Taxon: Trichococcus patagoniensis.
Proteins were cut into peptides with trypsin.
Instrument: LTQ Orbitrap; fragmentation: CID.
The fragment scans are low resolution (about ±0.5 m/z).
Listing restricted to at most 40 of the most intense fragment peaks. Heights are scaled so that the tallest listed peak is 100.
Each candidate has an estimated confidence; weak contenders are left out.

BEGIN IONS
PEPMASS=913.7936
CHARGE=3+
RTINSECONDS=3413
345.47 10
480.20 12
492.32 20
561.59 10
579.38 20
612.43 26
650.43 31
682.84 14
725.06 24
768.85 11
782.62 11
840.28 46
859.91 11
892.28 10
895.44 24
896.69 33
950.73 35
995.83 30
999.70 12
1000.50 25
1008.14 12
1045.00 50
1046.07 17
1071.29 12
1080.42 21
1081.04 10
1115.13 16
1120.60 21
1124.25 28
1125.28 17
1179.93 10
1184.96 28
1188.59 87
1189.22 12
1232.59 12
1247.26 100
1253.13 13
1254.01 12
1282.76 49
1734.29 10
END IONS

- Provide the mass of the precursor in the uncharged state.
  2738.359 Da, from (m/z − 1.00728) × 3.

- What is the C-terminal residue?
  Arginine (R).

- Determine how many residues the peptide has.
  Its length is 25 residues.

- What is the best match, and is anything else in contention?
  LSGIQIIDPADYAELDEM[Oxidation]VASFVAR
Estimated probability: 0.99
Close rivals: n/a

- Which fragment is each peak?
  y3+ 345.47; y4+ 492.32; y5+ 579.38; y6+ 650.43; y8+ 896.69; y17++ 950.73; y18++ 1008.14; y21++ 1184.96; b6+ 612.43; b8+ 840.28; b18++ 995.83; b20++ 1081.04; b23++ 1247.26; b24++ 1282.76; y12-H2O++ 682.84; y22-H2O++ 1232.59; b22-H2O++ 1189.22

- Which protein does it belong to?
  Phosphate acetyltransferase (C8U37_12332, A0A2T5IBR3), residues 100 to 124.

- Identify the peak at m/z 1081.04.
  m/z 1081.04 is due to b20++, that is, the first 20 residues (LSGIQIIDPADYAELDEMVA), charge 2+.

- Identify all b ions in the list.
  b6, b8, b18, b20, b23 and b24.